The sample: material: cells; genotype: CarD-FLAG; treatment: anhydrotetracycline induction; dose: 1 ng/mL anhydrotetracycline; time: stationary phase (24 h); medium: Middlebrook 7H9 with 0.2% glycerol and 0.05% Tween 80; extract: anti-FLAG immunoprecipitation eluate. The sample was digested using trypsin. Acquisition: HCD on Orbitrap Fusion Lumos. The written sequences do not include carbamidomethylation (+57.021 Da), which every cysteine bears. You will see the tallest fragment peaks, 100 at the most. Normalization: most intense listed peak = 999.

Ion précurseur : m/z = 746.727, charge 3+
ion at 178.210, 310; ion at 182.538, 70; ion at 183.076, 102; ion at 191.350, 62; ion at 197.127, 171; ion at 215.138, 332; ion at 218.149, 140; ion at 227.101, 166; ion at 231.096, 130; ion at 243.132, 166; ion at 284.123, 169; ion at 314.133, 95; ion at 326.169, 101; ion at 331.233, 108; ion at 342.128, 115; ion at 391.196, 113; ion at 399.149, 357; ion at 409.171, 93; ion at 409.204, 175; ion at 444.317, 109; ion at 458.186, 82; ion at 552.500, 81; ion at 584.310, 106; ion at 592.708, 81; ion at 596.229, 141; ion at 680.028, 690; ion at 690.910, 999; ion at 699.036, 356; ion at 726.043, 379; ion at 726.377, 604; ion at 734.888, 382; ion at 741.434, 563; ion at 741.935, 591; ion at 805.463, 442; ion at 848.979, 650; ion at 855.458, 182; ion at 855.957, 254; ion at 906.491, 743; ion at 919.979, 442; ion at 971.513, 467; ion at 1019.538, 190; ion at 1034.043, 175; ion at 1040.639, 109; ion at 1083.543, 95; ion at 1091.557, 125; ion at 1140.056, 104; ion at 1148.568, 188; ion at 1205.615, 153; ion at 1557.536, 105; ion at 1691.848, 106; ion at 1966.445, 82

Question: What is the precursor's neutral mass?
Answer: 2237.159 Da, from (m/z − 1.00728) × 3.

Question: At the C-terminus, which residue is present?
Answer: Residue: lysine (K).

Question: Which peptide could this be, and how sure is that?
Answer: (+42.01)-TGPEDSQTPSRPISVAELLAK (confidence 0.99)

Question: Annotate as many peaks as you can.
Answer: 183.076 -> b2-18, 218.149 -> y2, 284.123 -> int. GPE, 331.233 -> y3, 342.128 -> int. PED, 399.149 -> int. GPED, 409.171 -> b4-18, 444.317 -> y4, 680.028 -> y19(3+), 690.910 -> y13(2+), 699.036 -> y20(3+), 741.434 -> y14(2+), 741.935 -> y14(2+) isotope, 805.463 -> y15(2+), 848.979 -> y16(2+), 906.491 -> y17(2+), 1019.538 -> y19(2+), 1040.639 -> y10